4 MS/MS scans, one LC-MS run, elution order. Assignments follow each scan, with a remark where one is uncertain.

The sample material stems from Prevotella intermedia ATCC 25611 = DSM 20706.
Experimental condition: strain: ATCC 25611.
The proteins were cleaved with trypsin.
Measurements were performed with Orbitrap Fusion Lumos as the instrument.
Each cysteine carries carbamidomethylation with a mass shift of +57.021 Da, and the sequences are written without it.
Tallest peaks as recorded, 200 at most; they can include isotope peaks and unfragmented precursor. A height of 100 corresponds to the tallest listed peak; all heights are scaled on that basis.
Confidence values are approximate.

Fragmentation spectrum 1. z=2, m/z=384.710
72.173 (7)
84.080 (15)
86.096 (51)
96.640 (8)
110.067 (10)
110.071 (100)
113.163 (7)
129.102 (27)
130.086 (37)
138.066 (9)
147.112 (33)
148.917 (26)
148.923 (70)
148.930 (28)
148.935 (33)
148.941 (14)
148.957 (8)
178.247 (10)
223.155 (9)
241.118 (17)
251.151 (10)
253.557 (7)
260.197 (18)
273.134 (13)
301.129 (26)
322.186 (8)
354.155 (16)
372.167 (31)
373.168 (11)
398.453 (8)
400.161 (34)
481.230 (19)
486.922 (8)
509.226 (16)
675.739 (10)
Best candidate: GWAHGLK
Estimated confidence: likely
Matched peaks: 147.112 -> y1, 260.197 -> y2, 509.226 -> b5, 129.102 -> y1-H2O, 130.086 -> y1-NH3, 481.230 -> a5, 84.080 -> K-NH3 immonium, 86.096 -> L/I immonium, 110.071 -> H immonium

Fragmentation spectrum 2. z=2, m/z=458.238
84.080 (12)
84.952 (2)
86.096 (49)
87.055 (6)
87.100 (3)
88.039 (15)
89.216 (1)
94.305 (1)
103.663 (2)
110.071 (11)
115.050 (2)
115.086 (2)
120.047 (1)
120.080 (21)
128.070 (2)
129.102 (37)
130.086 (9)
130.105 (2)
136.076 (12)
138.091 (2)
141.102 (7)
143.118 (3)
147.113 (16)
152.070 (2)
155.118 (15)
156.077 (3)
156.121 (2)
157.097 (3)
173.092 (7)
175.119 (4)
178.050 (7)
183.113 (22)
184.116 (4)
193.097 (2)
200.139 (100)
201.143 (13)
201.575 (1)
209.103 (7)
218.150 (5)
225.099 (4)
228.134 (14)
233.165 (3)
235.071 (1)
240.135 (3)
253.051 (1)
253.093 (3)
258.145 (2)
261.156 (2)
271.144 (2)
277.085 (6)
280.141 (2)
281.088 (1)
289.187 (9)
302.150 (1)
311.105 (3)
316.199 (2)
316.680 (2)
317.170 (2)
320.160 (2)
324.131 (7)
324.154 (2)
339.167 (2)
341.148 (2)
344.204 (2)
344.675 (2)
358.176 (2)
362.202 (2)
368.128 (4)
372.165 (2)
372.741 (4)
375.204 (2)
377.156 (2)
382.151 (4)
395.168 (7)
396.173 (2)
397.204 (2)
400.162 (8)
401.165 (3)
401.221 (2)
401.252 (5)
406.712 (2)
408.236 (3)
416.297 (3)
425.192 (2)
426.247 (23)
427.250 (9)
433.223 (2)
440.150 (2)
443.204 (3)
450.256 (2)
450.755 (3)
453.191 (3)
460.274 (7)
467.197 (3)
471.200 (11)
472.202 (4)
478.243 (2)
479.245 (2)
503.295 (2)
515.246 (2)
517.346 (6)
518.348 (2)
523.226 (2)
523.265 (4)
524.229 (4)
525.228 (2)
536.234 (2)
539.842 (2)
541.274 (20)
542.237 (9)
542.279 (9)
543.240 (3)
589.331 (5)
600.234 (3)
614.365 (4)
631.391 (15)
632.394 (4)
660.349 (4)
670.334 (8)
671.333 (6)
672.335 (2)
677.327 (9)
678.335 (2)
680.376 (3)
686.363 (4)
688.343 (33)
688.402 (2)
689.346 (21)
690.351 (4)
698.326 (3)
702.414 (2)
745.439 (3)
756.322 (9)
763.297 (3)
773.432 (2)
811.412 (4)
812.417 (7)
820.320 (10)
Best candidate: NLFDHAAK
Estimated confidence: near certain
Calculated monoisotopic mass: 914.4610 Da; Organism: Prevotella intermedia; Residues whose order the peaks leave open: none
Matched peaks: 147.113 -> y1, 218.150 -> y2, 289.187 -> y3, 426.247 -> y4, 541.274 -> y5, 271.144 -> y5++, 688.343 -> y6, 344.675 -> y6++, 401.221 -> y7++, 228.134 -> b2, 375.204 -> b3, 698.326 -> b6, 129.102 -> y1-H2O, 130.086 -> y1-NH3, 408.236 -> y4-H2O, 523.265 -> y5-H2O, 670.334 -> y6-H2O, 358.176 -> b3-NH3, 87.055 -> a1, 200.139 -> a2, 209.103 -> internal HA, 225.099 -> internal DH-CO, 253.093 -> internal DH, 280.141 -> internal HAA, 324.131 -> internal DHA, 395.168 -> internal DHAA, 400.162 -> internal FDH, 471.200 -> internal FDHA, 84.080 -> K-NH3 immonium, 86.096 -> L/I immonium, 88.039 -> D immonium, 110.071 -> H immonium, 120.080 -> F immonium, 87.100 -> L/I immonium M+1, 130.105 -> y1-H2O M+1, 201.143 -> a2 M+1, 396.173 -> internal DHAA M+1, 401.165 -> internal FDH M+1, 427.250 -> y4 M+1, 472.202 -> internal FDHA M+1, 542.279 -> y5 M+1, 671.333 -> y6-H2O M+1, 672.335 -> y6-H2O M+2, 689.346 -> y6 M+1, 690.351 -> y6 M+2

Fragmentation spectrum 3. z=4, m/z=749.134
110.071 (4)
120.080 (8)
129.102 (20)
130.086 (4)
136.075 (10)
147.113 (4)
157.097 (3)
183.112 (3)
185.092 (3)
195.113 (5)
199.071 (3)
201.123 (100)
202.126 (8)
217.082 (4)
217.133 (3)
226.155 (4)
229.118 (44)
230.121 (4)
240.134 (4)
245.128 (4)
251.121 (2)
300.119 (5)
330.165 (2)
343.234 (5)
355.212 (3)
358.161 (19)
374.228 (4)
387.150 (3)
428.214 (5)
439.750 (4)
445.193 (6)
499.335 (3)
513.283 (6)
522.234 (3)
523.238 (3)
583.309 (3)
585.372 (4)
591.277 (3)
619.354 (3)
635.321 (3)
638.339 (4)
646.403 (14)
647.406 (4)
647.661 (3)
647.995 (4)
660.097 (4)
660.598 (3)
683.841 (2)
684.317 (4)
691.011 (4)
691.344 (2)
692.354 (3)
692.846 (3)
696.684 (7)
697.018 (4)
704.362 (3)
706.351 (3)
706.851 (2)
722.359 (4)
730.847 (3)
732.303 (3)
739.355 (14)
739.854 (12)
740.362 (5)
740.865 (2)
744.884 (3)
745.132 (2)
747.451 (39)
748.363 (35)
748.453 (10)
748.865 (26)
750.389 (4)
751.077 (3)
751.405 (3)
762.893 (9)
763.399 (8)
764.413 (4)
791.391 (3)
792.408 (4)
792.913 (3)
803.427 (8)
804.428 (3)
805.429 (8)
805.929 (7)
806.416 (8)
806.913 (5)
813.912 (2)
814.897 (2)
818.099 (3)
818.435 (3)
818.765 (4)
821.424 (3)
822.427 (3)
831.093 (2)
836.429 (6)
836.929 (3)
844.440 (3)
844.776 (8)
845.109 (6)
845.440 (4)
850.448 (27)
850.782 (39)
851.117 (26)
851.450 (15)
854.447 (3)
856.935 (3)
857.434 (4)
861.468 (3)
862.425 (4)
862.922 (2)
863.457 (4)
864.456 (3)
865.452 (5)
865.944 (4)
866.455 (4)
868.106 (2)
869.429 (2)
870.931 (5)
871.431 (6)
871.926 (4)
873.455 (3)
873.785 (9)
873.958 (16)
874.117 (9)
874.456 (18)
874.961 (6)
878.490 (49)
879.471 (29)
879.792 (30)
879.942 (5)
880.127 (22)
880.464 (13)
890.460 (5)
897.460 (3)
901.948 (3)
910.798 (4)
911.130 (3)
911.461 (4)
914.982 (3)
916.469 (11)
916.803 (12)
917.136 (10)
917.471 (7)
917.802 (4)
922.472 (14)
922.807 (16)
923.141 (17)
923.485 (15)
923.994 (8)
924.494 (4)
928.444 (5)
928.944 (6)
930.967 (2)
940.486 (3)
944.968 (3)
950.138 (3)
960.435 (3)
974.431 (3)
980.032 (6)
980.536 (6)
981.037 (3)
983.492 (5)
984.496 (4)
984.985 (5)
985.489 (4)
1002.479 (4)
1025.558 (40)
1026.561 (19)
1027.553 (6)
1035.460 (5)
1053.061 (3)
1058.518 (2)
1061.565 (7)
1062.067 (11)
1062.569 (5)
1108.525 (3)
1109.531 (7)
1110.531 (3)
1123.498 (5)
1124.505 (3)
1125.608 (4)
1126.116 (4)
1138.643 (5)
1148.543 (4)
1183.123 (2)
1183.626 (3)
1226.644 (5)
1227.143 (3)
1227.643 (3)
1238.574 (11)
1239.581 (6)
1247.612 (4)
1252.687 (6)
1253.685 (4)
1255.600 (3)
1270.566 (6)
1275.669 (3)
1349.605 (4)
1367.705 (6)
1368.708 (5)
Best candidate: DLESPSDKYLVHNKDNIFMTFRPVK
Estimated confidence: near certain
Calculated monoisotopic mass: 2992.5117 Da; Residues whose order the peaks leave open: D1-L2, N13-K14, P23-V24
Matched peaks: 147.113 -> y1, 343.234 -> y3, 499.335 -> y4, 646.403 -> y5, 747.451 -> y6, 374.228 -> y6++, 878.490 -> y7, 439.750 -> y7++, 1025.558 -> y8, 513.283 -> y8++, 1138.643 -> y9, 1252.687 -> y10, 1367.705 -> y11, 805.429 -> y13++, 873.958 -> y14++, 980.032 -> y16++, 1061.565 -> y17++, 1125.608 -> y18++, 1183.123 -> y19++, 1226.644 -> y20++, 818.099 -> y20+++, 850.448 -> y21+++, 922.472 -> y23+++, 229.118 -> b2, 358.161 -> b3, 445.193 -> b4, 1035.460 -> b9, 1148.543 -> b10, 1247.612 -> b11, 692.846 -> b12++, 813.912 -> b14++, 928.444 -> b16++, 984.985 -> b17++, 1058.518 -> b18++, 129.102 -> y1-H2O, 130.086 -> y1-NH3, 861.468 -> y7-NH3, 865.452 -> y14-NH3++, 914.982 -> y15-NH3++, 1053.061 -> y17-NH3++, 683.841 -> b12-H2O++, 862.425 -> b15-H2O++, 201.123 -> a2, 330.165 -> a3, 744.884 -> parent-NH3++++, 157.097 -> internal SP-CO, 185.092 -> internal SP, 199.071 -> internal ES-H2O, 217.082 -> internal ES, 300.119 -> internal PSD, 387.150 -> internal SPSD, 428.214 -> internal PSDK, 591.277 -> internal PSDKY, 704.362 -> internal PSDKYL, 110.071 -> H immonium, 120.080 -> F immonium, 136.075 -> Y immonium, 202.126 -> a2 M+1, 230.121 -> b2 M+1, 647.406 -> y5 M+1, 745.132 -> parent-NH3++++ M+1, 748.453 -> y6 M+1, 805.929 -> y13++ M+1, 818.435 -> y20+++ M+1, 818.765 -> y20+++ M+2, 850.782 -> y21+++ M+1, 851.117 -> y21+++ M+2, 851.450 -> y21+++ M+3, 862.922 -> b15-H2O++ M+1, 874.456 -> y14++ M+1, 874.961 -> y14++ M+2, 922.807 -> y23+++ M+1, 923.141 -> y23+++ M+2, 928.944 -> b16++ M+1, 980.536 -> y16++ M+1, 981.037 -> y16++ M+2, 985.489 -> b17++ M+1, 1026.561 -> y8 M+1, 1062.067 -> y17++ M+1, 1062.569 -> y17++ M+2, 1126.116 -> y18++ M+1, 1183.626 -> y19++ M+1, 1227.143 -> y20++ M+1, 1227.643 -> y20++ M+2, 1253.685 -> y10 M+1, 1368.708 -> y11 M+1

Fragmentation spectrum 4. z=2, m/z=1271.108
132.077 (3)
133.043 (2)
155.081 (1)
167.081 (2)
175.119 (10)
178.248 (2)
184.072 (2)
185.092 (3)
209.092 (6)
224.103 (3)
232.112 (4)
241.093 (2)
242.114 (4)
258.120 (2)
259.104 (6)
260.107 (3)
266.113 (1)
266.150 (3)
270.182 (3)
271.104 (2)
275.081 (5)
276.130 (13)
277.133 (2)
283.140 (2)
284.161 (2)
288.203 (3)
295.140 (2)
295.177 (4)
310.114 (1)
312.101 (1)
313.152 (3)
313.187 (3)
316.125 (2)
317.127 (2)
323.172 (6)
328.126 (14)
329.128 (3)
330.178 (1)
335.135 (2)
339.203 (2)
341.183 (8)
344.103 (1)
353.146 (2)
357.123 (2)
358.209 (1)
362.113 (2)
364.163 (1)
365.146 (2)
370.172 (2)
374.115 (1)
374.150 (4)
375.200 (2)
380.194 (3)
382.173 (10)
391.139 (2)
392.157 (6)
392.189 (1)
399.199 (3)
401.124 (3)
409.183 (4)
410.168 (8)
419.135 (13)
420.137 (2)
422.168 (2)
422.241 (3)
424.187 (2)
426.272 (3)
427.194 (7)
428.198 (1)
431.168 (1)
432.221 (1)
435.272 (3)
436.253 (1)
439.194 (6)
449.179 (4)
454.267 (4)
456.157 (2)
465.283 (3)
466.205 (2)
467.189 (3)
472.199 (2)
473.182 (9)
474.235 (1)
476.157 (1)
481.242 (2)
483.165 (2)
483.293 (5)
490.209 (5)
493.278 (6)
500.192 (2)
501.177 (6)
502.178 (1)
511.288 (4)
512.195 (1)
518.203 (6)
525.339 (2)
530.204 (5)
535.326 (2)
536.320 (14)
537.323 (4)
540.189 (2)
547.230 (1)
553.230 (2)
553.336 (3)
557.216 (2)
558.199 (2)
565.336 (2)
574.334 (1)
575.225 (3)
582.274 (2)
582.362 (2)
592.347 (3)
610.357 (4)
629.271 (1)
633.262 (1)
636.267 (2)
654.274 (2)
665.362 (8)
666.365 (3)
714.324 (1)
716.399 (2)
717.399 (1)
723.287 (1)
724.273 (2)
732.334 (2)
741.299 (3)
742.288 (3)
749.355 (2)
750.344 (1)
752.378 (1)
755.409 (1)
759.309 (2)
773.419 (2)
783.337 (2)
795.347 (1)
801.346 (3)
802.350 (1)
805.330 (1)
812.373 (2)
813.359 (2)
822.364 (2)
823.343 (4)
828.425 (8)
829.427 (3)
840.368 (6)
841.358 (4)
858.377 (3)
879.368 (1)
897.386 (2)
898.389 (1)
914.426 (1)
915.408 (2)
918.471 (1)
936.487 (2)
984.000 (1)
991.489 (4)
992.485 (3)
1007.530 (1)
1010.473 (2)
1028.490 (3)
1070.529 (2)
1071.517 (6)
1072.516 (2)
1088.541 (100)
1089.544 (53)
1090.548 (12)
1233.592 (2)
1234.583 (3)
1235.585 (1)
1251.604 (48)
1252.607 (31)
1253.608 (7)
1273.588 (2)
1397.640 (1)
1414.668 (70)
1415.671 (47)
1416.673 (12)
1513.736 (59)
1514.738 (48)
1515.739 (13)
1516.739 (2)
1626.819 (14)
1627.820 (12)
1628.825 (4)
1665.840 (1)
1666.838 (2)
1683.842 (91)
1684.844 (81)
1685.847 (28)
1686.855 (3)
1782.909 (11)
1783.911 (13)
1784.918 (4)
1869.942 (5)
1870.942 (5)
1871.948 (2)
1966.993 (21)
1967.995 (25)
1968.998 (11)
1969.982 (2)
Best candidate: GSNCVGPSVGIVYYPYYETFIR
Estimated confidence: near certain
Calculated monoisotopic mass: 2540.2046 Da; Residues whose order the peaks leave open: G1-N3
Matched peaks: 175.119 -> y1, 288.203 -> y2, 435.272 -> y3, 536.320 -> y4, 665.362 -> y5, 828.425 -> y6, 991.489 -> y7, 1088.541 -> y8, 1251.604 -> y9, 1414.668 -> y10, 1513.736 -> y11, 1626.819 -> y12, 1683.842 -> y13, 1782.909 -> y14, 1869.942 -> y15, 1966.993 -> y16, 984.000 -> y16++, 259.104 -> b3, 419.135 -> b4, 518.203 -> b5, 575.225 -> b6, 759.309 -> b8, 858.377 -> b9, 915.408 -> b10, 1028.490 -> b11, 1070.529 -> y8-H2O, 1071.517 -> y8-NH3, 1233.592 -> y9-H2O, 1234.583 -> y9-NH3, 1397.640 -> y10-NH3, 1665.840 -> y13-H2O, 241.093 -> b3-H2O, 401.124 -> b4-H2O, 500.192 -> b5-H2O, 501.177 -> b5-NH3, 557.216 -> b6-H2O, 558.199 -> b6-NH3, 741.299 -> b8-H2O, 742.288 -> b8-NH3, 840.368 -> b9-H2O, 841.358 -> b9-NH3, 897.386 -> b10-H2O, 1010.473 -> b11-H2O, 1273.588 -> b13-NH3, 391.139 -> a4, 490.209 -> a5, 547.230 -> a6, 155.081 -> internal GP, 167.081 -> internal PS-H2O, 185.092 -> internal PS, 224.103 -> internal GPS-H2O, 232.112 -> internal CV-CO, 242.114 -> internal GPS, 260.107 -> internal CV, 266.150 -> internal PSV-H2O, 270.182 -> internal VGI, 275.081 -> internal NC, 284.161 -> internal PSV, 317.127 -> internal CVG, 341.183 -> internal VGPS, 344.103 -> internal SNC-H2O, 362.113 -> internal SNC, 374.150 -> internal NCV, 424.187 -> internal YYP, 431.168 -> internal NCVG, 454.267 -> internal PSVGI, 553.230 -> internal PYYE, 553.336 -> internal PSVGIV, 654.274 -> internal PYYET, 801.346 -> internal PYYETF, 133.043 -> C(cam) immonium, 420.137 -> b4 M+1, 502.178 -> b5-NH3 M+1, 537.323 -> y4 M+1, 666.365 -> y5 M+1, 802.350 -> internal PYYETF M+1, 829.427 -> y6 M+1, 898.389 -> b10-H2O M+1, 992.485 -> y7 M+1, 1072.516 -> y8-NH3 M+1, 1089.544 -> y8 M+1, 1090.548 -> y8 M+2, 1235.585 -> y9-NH3 M+1, 1252.607 -> y9 M+1, 1253.608 -> y9 M+2, 1415.671 -> y10 M+1, 1416.673 -> y10 M+2, 1514.738 -> y11 M+1, 1515.739 -> y11 M+2, 1516.739 -> y11 M+3, 1627.820 -> y12 M+1, 1628.825 -> y12 M+2, 1666.838 -> y13-H2O M+1, 1684.844 -> y13 M+1, 1685.847 -> y13 M+2, 1686.855 -> y13 M+3, 1783.911 -> y14 M+1, 1784.918 -> y14 M+2, 1870.942 -> y15 M+1, 1871.948 -> y15 M+2, 1967.995 -> y16 M+1, 1968.998 -> y16 M+2